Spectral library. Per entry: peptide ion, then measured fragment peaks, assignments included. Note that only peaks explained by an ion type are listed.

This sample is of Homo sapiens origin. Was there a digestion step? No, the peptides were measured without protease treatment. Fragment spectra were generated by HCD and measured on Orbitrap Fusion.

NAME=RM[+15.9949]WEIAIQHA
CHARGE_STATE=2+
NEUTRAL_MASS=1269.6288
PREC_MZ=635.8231
Mass	INTENSITY	ion
101.071	14.0	Imm-Q
110.071	100.0	Imm-H
209.103	15.5	y2-H2O
227.114	80.7	y2
337.162	12.5	y3-H2O
338.146	17.5	y3-NH3
355.173	6.2	y3
468.257	6.0	y4
555.267	22.9	b4-CH4SO
591.298	14.1	b9++
603.823	80.2	p-CH4SO++
619.266	18.3	b4
626.814	9.1	p-H2O++
668.351	14.0	b5-CH4SO
732.351	13.4	b5
739.388	48.8	b6-CH4SO
775.392	7.3	a6
803.386	36.3	b6
852.472	41.3	b7-CH4SO
888.476	11.4	a7
899.439	8.6	b7-NH3
916.470	29.8	b7
980.531	73.3	b8-CH4SO
1016.534	10.2	a8
1044.529	71.7	b8
Chance of being right: 0.99

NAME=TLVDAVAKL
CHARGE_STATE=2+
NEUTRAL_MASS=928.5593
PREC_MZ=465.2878
Mass	INTENSITY	ion
84.081	8.6	Imm-K-NH3
86.096	20.6	Imm-L/I
132.102	7.1	y1
143.118	8.1	internal AV-CO
159.077	1.4	internal DA-CO
171.113	3.4	internal AV
187.072	4.0	internal DA
187.108	1.8	internal VD-CO
187.144	100.0	a2
197.129	1.3	b2-H2O
200.140	12.9	internal AK
215.103	10.4	internal VD
215.139	46.5	b2
243.171	1.9	y2-NH3
260.197	14.0	y2
286.140	20.2	internal VDA
314.208	4.9	b3
328.187	1.0	internal LVD
331.234	9.8	y3
357.177	8.0	internal DAVA
385.209	3.6	internal VDAV
399.741	5.9	b8++
411.224	1.0	b4-H2O
429.235	1.2	b4
430.303	4.0	y4
456.283	1.8	p-H2O++
482.261	1.4	b5-H2O
500.272	1.8	b5
501.340	6.5	y5
599.341	2.3	b6
616.367	22.0	y6
670.378	3.9	b7
697.425	1.4	y7-H2O
715.435	68.5	y7
798.473	4.6	b8
828.518	1.8	y8
Chance of being right: 0.99

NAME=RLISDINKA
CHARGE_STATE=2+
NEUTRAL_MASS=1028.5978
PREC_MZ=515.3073
Mass	INTENSITY	ion
84.081	37.5	Imm-K-NH3
86.096	30.8	Imm-L/I
87.055	4.8	Imm-N
88.039	1.9	Imm-D
112.087	3.2	Imm-R-NH3
201.123	6.3	y2-NH3
218.150	13.6	y2
228.134	2.1	internal IN
243.145	5.4	internal NK
253.166	4.5	b2-NH3
270.192	3.2	b2
315.166	2.5	y3-NH3
332.193	3.5	y3
355.282	4.1	a3
383.277	5.6	b3
428.251	2.0	y4-NH3
445.277	4.2	y4
452.297	1.9	b4-H2O
461.776	2.1	b8-H2O++
462.270	6.1	b8-NH3++
470.309	4.4	b4
470.782	2.6	b8++
506.299	2.9	p-H2O++
506.793	27.4	p-NH3++
567.325	1.9	b5-H2O
568.309	12.6	b5-NH3
585.336	100.0	b5
670.424	2.6	a6
698.419	28.0	b6
784.467	7.5	a7
795.439	2.6	b7-NH3
812.461	40.1	b7
Chance of being right: 0.99